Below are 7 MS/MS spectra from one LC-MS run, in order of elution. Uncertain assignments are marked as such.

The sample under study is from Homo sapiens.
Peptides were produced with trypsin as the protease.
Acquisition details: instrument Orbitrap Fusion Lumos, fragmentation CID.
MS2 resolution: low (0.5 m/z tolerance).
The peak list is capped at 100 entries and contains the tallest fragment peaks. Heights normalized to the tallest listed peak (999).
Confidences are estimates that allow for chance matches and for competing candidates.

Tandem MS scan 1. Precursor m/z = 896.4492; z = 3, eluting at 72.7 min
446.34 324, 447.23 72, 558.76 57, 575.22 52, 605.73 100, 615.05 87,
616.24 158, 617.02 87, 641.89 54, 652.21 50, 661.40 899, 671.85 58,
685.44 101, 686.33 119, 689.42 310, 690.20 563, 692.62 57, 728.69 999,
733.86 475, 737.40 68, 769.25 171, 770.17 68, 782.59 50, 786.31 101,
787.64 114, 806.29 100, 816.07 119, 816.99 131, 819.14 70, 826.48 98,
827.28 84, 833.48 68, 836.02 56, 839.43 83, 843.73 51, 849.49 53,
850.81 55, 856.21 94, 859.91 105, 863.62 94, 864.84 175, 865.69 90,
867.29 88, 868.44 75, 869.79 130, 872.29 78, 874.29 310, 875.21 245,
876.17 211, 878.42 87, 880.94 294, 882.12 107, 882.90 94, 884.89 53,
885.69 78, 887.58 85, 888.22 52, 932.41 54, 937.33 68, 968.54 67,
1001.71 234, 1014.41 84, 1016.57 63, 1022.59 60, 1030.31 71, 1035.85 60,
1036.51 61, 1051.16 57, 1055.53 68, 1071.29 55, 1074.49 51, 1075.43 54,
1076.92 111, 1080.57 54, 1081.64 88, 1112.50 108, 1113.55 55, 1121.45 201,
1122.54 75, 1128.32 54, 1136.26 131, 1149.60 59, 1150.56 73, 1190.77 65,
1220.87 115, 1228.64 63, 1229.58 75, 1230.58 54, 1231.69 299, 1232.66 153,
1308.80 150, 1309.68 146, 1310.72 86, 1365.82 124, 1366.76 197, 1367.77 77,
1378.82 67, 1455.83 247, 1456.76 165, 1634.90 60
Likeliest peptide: (+229.16)-FSDASYQSINIPVTQNM(+15.99)VPSSR at M+1
Confidence in the match: medium, 75%
Runners-up: another sequence or form - very low, 25%
What each peak is: y4 at 446.34 | y7 at 806.29 | y11 at 1231.69 | y11++ at 616.24 | y14++ at 786.31 | b5 at 737.40 | b9 at 1228.64 | b9++ at 615.05 | b11 at 1455.83 | b11++ at 728.69 | b13++ at 826.48 | b18++ at 1121.45 | y20++ or b18-H2O++ at 1112.50 | y4 iso1 at 447.23 | y11 iso1 at 1232.66 | b11 iso1 at 1456.76

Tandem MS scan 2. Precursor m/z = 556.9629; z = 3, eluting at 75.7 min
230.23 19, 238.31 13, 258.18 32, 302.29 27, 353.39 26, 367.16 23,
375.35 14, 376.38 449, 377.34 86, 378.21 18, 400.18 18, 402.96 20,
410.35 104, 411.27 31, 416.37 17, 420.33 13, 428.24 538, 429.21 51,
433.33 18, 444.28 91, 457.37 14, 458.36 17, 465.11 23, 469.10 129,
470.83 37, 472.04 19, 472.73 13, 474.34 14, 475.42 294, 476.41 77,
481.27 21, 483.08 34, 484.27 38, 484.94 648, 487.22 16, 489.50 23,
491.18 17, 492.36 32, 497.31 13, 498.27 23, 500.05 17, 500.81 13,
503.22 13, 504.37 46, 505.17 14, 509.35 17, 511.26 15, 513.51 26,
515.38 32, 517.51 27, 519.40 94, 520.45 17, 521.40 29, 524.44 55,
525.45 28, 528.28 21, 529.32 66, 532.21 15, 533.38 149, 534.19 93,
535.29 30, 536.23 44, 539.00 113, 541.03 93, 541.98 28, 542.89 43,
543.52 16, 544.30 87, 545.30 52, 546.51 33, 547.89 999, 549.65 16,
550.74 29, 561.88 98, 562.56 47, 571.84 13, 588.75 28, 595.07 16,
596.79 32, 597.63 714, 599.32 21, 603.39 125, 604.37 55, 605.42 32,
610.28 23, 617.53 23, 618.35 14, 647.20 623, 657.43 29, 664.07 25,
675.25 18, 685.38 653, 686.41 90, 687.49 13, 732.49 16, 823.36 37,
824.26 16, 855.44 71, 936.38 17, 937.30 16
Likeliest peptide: (+229.16)-IC(+45.99)SEDLEGAVK(+229.16) at M+1
Confidence in the match: fairly high, 90%
Runners-up: none close
Molecular formula: C65[13C]8H124N14[15N]2O23S2
What each peak is: y1 at 376.38 | y2 at 475.42 | y4 at 603.39 | b2 at 492.36 | b5 at 823.36 | b6++ at 469.10 | b7++ at 533.38 | b8++ at 561.88 | b9++ at 597.63 | b10++ at 647.20 | y1 iso1 at 377.34 | y2 iso1 at 476.41 | y4 iso1 at 604.37 | b5 iso1 at 824.26

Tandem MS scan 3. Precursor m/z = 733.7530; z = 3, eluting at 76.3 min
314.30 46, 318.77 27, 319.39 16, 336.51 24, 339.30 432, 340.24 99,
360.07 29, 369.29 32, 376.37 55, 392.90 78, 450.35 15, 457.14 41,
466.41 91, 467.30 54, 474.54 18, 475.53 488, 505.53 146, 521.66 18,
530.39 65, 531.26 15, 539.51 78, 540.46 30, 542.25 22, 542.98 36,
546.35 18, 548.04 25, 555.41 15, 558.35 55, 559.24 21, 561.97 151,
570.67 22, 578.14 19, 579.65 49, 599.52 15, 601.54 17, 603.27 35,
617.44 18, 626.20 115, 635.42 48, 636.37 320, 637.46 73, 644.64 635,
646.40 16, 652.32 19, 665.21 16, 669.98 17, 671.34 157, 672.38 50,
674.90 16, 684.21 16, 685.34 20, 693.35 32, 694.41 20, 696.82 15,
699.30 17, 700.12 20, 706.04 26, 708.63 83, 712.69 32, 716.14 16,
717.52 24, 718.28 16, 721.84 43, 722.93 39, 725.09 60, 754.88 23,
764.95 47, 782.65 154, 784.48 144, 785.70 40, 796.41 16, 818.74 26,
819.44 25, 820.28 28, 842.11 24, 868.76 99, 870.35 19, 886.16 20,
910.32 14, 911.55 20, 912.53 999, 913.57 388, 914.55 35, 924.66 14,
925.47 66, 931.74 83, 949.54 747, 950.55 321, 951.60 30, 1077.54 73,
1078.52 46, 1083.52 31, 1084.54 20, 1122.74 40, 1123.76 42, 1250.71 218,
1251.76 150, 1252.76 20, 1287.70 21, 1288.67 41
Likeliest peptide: (+229.16)-NN(+0.98)VILQPLQPDTPYK(+229.16)
Confidence in the match: low, 50%
Runners-up: (+229.16)-N(+0.98)NVILQPLQPDTPYK(+229.16) - low, 50%
The doubt is over which residue is modified.
What each peak is for the leading candidate: y1 at 376.37 | y3 at 636.37 | y6 at 949.54 | y6++ at 475.53 | y7 at 1077.54 | y9 at 1287.70 | y9++ at 644.64 | y10++ at 708.63 | y11++ at 764.95 | b3 at 558.35 | b4 at 671.34 | b5 at 784.48 | b7++ at 505.53 | b8 at 1122.74 | b8++ at 561.97 | b9 at 1250.71 | b9++ at 626.20 | b12++ at 782.65 | b6 or b14++ at 912.53 | b3 iso1 at 559.24 | y3 iso1 at 637.46 | b4 iso1 at 672.38 | y6 iso1 at 950.55 | y7 iso1 at 1078.52 | b9 iso1 at 1251.76

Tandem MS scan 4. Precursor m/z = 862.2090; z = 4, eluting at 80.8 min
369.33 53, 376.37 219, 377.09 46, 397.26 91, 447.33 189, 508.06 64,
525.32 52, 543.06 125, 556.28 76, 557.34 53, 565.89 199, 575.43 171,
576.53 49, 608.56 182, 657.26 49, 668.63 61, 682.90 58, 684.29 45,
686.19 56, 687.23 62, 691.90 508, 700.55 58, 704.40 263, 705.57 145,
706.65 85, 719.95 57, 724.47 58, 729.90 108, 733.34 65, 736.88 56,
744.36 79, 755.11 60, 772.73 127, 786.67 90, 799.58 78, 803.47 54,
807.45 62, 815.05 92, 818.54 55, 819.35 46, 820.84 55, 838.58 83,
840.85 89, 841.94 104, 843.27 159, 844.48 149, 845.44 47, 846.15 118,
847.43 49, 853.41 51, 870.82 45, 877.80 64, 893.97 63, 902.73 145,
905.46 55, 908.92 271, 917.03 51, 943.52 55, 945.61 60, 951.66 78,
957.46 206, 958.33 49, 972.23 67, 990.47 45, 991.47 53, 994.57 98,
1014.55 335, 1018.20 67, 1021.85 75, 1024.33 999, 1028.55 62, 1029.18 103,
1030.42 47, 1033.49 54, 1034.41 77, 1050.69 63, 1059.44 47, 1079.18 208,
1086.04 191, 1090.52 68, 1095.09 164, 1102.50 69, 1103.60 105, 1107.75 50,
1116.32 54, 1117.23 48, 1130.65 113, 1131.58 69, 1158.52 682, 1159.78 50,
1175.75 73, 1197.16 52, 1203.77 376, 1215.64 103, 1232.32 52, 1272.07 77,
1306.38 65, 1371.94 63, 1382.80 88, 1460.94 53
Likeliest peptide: (+229.16)-IQIASESSGIPERPC(+45.99)VLTGTPESIEQAK(+229.16) at M+1
Confidence in the match: high, 99%
Runners-up: none close
Molecular formula: C142[13C]8H252N36[15N]2O49S2
What each peak is: y1 at 376.37 | y2 at 447.33 | y3 at 575.43 | y4 at 704.40 | y7 at 1033.49 | y8 at 1130.65 | y8++ at 565.89 | b10 at 1215.64 | b10++ at 608.56 | b18++ at 1079.18 | b20++ at 1158.52 | b5-H2O at 724.47 | y3 iso1 at 576.53 | y4 iso1 at 705.57 | y8 iso1 at 1131.58

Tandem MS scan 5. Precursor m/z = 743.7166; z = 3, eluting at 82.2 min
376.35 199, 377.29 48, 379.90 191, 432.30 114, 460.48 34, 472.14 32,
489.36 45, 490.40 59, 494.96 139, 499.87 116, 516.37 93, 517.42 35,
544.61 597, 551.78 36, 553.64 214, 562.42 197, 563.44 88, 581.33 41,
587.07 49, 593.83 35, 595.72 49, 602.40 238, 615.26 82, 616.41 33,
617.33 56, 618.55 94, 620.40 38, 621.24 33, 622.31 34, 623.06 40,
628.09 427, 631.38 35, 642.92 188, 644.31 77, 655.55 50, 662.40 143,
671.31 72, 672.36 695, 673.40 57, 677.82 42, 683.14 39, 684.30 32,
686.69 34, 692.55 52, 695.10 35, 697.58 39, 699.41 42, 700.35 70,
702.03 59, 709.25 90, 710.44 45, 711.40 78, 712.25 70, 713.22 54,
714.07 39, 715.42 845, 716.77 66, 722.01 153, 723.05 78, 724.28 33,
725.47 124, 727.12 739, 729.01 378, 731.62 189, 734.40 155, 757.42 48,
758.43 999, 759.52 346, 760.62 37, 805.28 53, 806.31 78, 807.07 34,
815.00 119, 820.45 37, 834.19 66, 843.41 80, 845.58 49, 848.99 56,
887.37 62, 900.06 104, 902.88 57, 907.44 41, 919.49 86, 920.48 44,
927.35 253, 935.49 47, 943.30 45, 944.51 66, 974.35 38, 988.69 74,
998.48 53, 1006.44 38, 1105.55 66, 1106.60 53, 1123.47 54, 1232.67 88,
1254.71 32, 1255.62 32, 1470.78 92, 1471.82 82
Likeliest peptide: (+229.16)-TVSSSEVSVC(+45.99)SEPVWK(+229.16) at M+1
Confidence in the match: high, 99%
Runners-up: none close
Molecular formula: C91[13C]8H160N20[15N]2O31S2
What each peak is: y1 at 376.35 | y2 at 562.42 | y4 at 758.43 | y4++ at 379.90 | y7 at 1123.47 | y9++ at 655.55 | y14++ at 900.06 | b6 at 820.45 | b7 at 919.49 | b8 at 1006.44 | b9++ at 553.64 | b10 at 1254.71 | b10++ at 628.09 | b12 at 1470.78 | b15++ at 927.35 | b8-H2O++ at 494.96 | b9-H2O++ at 544.61 | b11-H2O++ at 662.40 | b12-H2O++ at 727.12 | a3 at 489.36 | y1 iso1 at 377.29 | y2 iso1 at 563.44 | y4 iso1 at 759.52 | b7 iso1 at 920.48 | b10 iso1 at 1255.62 | b12 iso1 at 1471.82

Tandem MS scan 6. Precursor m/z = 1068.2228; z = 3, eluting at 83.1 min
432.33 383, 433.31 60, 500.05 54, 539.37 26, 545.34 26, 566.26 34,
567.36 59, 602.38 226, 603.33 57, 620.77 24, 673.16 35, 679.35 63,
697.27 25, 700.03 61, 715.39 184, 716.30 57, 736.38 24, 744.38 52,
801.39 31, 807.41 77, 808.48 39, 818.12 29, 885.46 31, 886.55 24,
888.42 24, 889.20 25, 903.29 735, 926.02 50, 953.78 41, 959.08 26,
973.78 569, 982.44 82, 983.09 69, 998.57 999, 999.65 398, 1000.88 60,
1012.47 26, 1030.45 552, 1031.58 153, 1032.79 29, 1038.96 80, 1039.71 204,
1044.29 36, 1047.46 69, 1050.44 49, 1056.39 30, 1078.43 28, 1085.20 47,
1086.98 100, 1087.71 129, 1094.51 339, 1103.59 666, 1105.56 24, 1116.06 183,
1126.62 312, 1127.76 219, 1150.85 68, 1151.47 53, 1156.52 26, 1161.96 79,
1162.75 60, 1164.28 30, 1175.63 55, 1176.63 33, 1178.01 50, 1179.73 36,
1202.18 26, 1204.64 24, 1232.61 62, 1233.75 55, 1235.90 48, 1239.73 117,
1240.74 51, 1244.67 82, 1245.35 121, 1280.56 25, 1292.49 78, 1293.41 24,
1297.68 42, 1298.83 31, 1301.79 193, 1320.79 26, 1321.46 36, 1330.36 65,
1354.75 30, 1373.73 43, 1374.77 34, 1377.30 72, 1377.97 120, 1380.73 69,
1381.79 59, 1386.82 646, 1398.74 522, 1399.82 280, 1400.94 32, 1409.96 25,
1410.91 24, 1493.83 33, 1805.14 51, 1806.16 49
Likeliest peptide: (+229.16)-GP(+15.99)SGEAGTAGPP(+15.99)GTP(+15.99)GPQGLLGAP(+15.99)GILGLP(+15.99)GSR
Confidence in the match: medium, 65%
Runners-up: (+229.16)-GP(+15.99)SGEAGTAGP(+15.99)PGTP(+15.99)GPQGLLGAP(+15.99)GILGLP(+15.99)GSR - very low, 5%; another sequence or form - very low, 30%
The doubt is over which residue is modified.
What each peak is for the leading candidate: y4 at 432.33 | y5 at 545.34 | y6 at 602.38 | y7 at 715.39 | y10 at 998.57 | y12 at 1126.62 | y13 at 1239.73 | y15 at 1409.96 | y17++ at 818.12 | y19 at 1805.14 | y19++ at 903.29 | y23++ at 1086.98 | y24++ at 1116.06 | b6 at 744.38 | b7 at 801.39 | b10 at 1030.45 | b13 at 1297.68 | b14 at 1398.74 | b19++ at 926.02 | b26++ at 1244.67 | b14-H2O at 1380.73 | b15-H2O at 1493.83 | b20-H2O++ or y21-NH3++ at 973.78 | b20++ or y21++ at 982.44 | b21++ or y22++ at 1038.96 | y4 iso1 at 433.31 | y6 iso1 at 603.33 | y7 iso1 at 716.30 | y10 iso1 at 999.65 | b10 iso1 at 1031.58 | y12 iso1 at 1127.76 | b13 iso1 at 1298.83 | b14-H2O iso1 at 1381.79 | b14 iso1 at 1399.82 | y15 iso1 at 1410.91 | y19 iso1 at 1806.16

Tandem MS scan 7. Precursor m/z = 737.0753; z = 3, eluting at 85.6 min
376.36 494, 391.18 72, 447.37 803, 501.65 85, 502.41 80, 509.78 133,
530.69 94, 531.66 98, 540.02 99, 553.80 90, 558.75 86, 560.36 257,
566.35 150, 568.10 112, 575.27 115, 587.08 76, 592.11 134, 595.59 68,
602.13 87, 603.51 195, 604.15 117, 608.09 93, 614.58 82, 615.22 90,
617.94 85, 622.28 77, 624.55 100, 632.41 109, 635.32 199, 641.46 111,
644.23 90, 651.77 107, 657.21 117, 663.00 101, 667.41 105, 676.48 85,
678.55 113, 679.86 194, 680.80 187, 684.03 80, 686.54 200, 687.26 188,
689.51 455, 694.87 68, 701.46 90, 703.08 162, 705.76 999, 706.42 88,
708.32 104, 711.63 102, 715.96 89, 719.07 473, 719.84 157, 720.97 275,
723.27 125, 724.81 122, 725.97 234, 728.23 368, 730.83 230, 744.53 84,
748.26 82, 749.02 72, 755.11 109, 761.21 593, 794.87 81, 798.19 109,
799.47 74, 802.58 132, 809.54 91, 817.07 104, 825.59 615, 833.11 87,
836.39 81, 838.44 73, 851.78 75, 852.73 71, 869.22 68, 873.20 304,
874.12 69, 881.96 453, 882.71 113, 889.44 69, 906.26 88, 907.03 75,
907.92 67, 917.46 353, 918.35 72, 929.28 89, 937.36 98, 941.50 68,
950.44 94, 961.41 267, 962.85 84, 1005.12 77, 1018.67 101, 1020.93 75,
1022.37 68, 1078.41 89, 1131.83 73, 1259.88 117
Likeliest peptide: (+229.16)-LDSSESIGLQNFEIAK(+229.16)
Confidence in the match: high, 99%
Runners-up: none close
Molecular formula: C92[13C]8H163N21[15N]2O32
Error: -0.1 ppm
What each peak is: y1 at 376.36 | y2 at 447.37 | y3 at 560.36 | y4 at 689.51 | y5 at 836.39 | y6 at 950.44 | y13++ at 833.11 | b4 at 632.41 | b7 at 961.41 | b8 at 1018.67 | b8++ at 509.78 | b9 at 1131.83 | b9++ at 566.35 | b13++ at 825.59 | b14++ at 881.96 | b15++ at 917.46 | b14-H2O++ at 873.20 | b12++ or b5 at 761.21